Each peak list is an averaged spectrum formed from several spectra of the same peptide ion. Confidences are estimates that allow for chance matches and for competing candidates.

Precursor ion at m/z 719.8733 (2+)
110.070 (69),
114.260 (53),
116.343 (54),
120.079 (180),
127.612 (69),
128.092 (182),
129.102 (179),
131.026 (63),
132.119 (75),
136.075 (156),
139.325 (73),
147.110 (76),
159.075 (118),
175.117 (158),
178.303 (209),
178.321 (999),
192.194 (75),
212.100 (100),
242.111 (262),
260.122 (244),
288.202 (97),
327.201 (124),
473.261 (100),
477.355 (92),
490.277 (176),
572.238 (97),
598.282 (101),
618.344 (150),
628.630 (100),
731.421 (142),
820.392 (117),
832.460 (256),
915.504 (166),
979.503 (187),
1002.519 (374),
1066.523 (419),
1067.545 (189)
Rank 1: TGTLSM[+15.9949]TIQAMLR (confidence 0.99)
Formula: C59H107N17O20S2; Share of listed intensity explained: 39%; Residues the ladder does not order: T1-G2, A10-M11
Marked peaks:
159.075: b(2)
175.117: y(1)
242.111: b(3)-H2O
260.122: b(3)
288.202: y(2)
473.261: y(4)-NH3
490.277: y(4)
618.344: y(5)
731.421: y(6)
832.460: y(7)
915.504: y(8)-CH4SO
979.503: y(8)
1066.523: y(9)

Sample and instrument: Species of origin: Escherichia coli. Spectra were acquired by HCD fragmentation.